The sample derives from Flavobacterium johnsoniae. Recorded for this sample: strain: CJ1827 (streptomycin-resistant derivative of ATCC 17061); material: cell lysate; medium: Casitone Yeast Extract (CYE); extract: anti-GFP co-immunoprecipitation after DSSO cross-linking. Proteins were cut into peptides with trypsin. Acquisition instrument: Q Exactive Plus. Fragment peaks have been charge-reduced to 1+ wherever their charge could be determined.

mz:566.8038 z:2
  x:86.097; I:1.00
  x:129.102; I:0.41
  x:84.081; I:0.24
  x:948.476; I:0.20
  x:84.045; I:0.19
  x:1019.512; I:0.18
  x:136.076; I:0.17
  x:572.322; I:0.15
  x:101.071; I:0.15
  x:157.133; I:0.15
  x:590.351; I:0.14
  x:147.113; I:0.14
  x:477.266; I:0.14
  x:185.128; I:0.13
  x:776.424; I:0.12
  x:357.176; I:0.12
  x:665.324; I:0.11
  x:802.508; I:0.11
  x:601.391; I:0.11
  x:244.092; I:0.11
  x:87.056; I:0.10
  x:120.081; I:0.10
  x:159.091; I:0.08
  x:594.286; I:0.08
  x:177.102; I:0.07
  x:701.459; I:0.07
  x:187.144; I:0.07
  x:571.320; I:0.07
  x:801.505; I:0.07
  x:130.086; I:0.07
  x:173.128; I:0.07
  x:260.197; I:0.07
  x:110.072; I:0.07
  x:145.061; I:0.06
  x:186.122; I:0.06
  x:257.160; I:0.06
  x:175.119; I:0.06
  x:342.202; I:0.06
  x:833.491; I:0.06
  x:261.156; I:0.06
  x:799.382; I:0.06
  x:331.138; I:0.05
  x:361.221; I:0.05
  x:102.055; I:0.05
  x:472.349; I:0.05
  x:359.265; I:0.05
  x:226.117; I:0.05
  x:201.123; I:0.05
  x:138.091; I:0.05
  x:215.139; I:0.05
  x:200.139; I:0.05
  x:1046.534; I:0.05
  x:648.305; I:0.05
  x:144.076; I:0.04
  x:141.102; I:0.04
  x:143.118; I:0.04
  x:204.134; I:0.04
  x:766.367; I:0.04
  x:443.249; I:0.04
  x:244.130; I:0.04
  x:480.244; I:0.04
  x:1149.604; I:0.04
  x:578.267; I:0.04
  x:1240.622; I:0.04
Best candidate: IAD[Carbamidomethyl]WLSATAK
Match confidence: 0.90
PTMs: carbamidomethylation on D3
Theoretical neutral mass: 1131.5924 Da
Matched intensity: 50%
Bond coverage: 6 of 9
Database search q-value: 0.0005
Source protein: SusC-like TonB-dependent receptor (Fjoh_0403, A5FMY7)
Position in protein: 511-520
Residues whose order the peaks leave open: S6-A9
Fragment annotation: 84.081 [imm(K-NH3)], 86.097 [imm(L/I)], 129.102 [y1-H2O], 130.086 [y1-NH3], 147.113 [y1], 157.133 [a2], 159.091 [imm(W)], 185.128 [b2], 200.139 [y2-H2O], 201.123 [y2-NH3], 226.117 [internal ATA-H2O], 244.130 [internal ATA], 357.176 [b3], 477.266 [y5], 590.351 [y6], 776.424 [y7], 948.476 [y8], 1019.512 [y9]